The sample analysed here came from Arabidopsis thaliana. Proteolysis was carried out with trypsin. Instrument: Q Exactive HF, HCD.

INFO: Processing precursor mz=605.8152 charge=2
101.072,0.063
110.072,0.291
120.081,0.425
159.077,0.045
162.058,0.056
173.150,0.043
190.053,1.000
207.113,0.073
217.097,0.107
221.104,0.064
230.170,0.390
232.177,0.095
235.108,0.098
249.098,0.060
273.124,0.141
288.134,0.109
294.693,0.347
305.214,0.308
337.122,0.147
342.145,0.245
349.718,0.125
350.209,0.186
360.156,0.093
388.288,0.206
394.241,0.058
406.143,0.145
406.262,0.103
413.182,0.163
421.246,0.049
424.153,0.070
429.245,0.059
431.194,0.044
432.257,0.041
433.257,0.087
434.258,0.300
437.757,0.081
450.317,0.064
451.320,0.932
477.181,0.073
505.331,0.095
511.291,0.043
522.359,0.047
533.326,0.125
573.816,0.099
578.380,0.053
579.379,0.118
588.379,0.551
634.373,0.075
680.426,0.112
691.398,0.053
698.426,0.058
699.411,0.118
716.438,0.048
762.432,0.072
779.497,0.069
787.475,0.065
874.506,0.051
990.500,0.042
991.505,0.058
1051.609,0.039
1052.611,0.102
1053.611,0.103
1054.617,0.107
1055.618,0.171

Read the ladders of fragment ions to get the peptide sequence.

The precursor's neutral mass is 1209.616 Da, given m/z 605.8152 and charge 2+.

Start at 19.018 (water plus a proton) and follow the y series from the C-terminus:
y1 451.320: +432.302 = K(+304.21)
y2 588.379: +137.059 = H
y3 716.438: +128.059 = Q
y4 787.475: +71.037 = A
y5 874.506: +87.031 = S
End of the y ladder to MH+: 336.12 = a gap (residues unknown)

We read the b series from the N-terminus, starting from a proton (1.007):
b1 190.053: +189.046 = M(+15.99) with the terminal +42.01
b2 337.122: +147.069 = F
b3 424.153: +87.031 = S

Matched to (ac)-M(ox)FSAQHK(tmtpro), 1209.614 Da calc.

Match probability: 0.99
Peaks accounted for: [(451.320, "y1"), (588.379, "y2"), (716.438, "y3"), (787.475, "y4"), (394.241, "y4(2+)"), (874.506, "y5"), (437.757, "y5(2+)"), (511.291, "y6(2+)"), (190.053, "b1"), (337.122, "b2"), (424.153, "b3"), (698.426, "y3-H2O"), (699.411, "y3-NH3"), (429.245, "y5-NH3(2+)"), (273.124, "b2-CH4SO"), (360.156, "b3-CH4SO"), (406.143, "b3-H2O"), (431.194, "b4-CH4SO"), (477.181, "b4-H2O"), (162.058, "a1"), (573.816, "precursor-CH4SO(2+)"), (159.077, "SA internal"), (207.113, "FS-CO internal"), (217.097, "FS-H2O internal"), (235.108, "FS internal"), (101.072, "immonium Q"), (110.072, "immonium H"), (120.081, "immonium F"), (305.214, "cleaved tag")]